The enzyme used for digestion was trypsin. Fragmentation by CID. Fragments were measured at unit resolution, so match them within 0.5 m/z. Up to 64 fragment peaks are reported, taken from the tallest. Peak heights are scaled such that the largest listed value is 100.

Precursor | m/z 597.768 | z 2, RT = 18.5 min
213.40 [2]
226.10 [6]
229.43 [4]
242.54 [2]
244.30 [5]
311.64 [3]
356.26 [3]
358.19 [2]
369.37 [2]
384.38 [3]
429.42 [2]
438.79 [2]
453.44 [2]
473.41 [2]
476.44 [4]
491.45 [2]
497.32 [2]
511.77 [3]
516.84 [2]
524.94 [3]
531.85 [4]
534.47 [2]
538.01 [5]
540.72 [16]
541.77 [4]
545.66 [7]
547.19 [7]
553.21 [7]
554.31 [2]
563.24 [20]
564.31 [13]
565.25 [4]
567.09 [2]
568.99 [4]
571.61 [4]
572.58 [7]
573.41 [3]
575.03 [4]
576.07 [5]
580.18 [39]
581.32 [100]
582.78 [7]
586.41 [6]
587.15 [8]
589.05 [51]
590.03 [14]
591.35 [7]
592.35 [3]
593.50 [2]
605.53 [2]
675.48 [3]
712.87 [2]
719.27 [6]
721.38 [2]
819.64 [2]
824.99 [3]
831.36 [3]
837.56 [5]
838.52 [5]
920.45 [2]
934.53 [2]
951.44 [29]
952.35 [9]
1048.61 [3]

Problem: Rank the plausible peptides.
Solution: {"DKNMDDVTEK": 0.99}

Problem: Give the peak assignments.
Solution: 226.10 b2-H2O, 244.30 b2, 358.19 b3, 540.72 y9(2+), 589.05 parent-H2O(2+), 591.35 y5, 592.35 y5+i, 719.27 b6, 837.56 y7, 951.44 y8, 952.35 y8+i, 1048.61 b9

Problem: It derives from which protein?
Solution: Polyribonucleotide nucleotidyltransferase (pnp, A0A1M6CEG3, Butyrivibrio fibrisolvens), residues 266 to 275.

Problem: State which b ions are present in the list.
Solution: b2, b3, b6 and b9.